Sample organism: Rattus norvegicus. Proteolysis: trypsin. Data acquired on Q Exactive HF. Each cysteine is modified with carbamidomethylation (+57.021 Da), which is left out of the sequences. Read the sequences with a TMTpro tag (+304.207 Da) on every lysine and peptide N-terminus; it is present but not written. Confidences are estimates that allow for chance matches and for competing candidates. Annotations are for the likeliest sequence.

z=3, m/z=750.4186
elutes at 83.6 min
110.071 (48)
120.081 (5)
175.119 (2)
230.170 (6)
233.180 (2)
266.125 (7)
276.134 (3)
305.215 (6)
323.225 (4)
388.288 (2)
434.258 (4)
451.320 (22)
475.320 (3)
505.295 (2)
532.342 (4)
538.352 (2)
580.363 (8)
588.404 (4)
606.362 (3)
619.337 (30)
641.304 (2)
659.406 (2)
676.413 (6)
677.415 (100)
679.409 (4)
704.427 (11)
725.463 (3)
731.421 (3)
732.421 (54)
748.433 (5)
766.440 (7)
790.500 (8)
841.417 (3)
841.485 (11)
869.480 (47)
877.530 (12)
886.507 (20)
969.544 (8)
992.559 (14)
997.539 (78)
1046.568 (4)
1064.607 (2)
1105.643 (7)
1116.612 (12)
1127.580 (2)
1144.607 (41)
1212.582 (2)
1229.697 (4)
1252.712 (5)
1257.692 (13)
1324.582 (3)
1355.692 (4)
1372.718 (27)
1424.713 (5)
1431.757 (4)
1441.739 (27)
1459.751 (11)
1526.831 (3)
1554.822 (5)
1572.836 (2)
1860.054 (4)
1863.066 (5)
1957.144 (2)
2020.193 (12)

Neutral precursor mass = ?
Computed: 2248.234 Da. Method: (m/z − 1.00728) × 3.

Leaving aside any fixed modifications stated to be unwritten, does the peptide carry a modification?
No modifications to list.

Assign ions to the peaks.
ion	m/z
y1+	451.320
y2+	580.363
y3+	677.415
y4+	790.500
y5+	877.530
y6+	992.559
y7+	1105.643
y8+	1252.712
b1+	434.258
b2+	505.295
b3+	619.337
b4+	732.421
b5+	869.480
b6+	997.539
b7+	1144.607
b8+	1257.692
b9+	1372.718
b10+	1459.751
b11+	1572.836
y3-H2O+	659.406
b7-NH3+	1127.580
b9-NH3+	1355.692
b10-H2O+	1441.739
b11-H2O+	1554.822
a4+	704.427
a5+	841.485
a6+	969.544
a7+	1116.612
a8+	1229.697
a10+	1431.757
internal HQ	266.125
internal QF	276.134
immonium H	110.071
immonium F	120.081
tag ion	305.215

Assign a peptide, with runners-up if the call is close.
EANIHQFIDSLPEK - confident, 99%